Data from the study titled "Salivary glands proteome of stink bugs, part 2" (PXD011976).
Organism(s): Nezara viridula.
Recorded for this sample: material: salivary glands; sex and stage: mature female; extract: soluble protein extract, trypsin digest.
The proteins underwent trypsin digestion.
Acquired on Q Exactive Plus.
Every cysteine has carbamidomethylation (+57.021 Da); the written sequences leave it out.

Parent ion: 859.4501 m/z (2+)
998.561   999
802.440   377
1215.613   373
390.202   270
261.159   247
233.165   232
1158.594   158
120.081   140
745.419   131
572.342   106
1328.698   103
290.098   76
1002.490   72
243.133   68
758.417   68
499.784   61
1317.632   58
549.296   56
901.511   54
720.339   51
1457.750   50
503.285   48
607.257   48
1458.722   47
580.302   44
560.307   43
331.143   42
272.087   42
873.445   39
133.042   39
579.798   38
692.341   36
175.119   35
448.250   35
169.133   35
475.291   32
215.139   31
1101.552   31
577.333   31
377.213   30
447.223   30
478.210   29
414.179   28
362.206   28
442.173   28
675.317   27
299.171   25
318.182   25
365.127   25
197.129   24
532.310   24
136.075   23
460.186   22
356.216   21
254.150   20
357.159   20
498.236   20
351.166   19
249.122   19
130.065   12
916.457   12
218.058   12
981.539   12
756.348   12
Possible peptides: {"FLELGCPVGPVTATTR": "confident, 99%"}
Chemical formula: C76H124N20O23S
Calculated mass: 1716.8869 Da
Precursor mass error: -0.7 ppm
Share of listed intensity explained: 82%
Backbone bonds with an ion: 12 of 15
Precursor neutral mass: 1716.886 Da
Residues whose order the peaks leave open: F1-L2, P10-V11
Peaks accounted for:
m/z 120.081: immonium F
m/z 133.042: immonium C(cam)
m/z 169.133: internal-PV-CO
m/z 175.119: y1
m/z 197.129: internal-PV
m/z 215.139: internal-LE-CO
m/z 218.058: internal-GC
m/z 233.165: a2
m/z 243.133: internal-LE
m/z 254.150: internal-PVG
m/z 261.159: b2
m/z 331.143: internal-LGC
m/z 356.216: internal-LEL
m/z 357.159: internal-CPV
m/z 362.206: a3
m/z 377.213: y3
m/z 390.202: b3
m/z 414.179: internal-GCPV
m/z 448.250: y4
m/z 460.186: internal-ELGC
m/z 475.291: a4
m/z 499.784: y10²⁺
m/z 503.285: b4
m/z 532.310: a5
m/z 549.296: y5
m/z 560.307: b5
m/z 579.798: y11²⁺
m/z 580.302: y11²⁺ iso1
m/z 692.341: a6
m/z 720.339: b6
m/z 745.419: y7
m/z 802.440: y8
m/z 901.511: y9
m/z 916.457: b8
m/z 981.539: y10-NH3
m/z 998.561: y10
m/z 1158.594: y11
m/z 1215.613: y12
m/z 1328.698: y13
m/z 1457.750: y14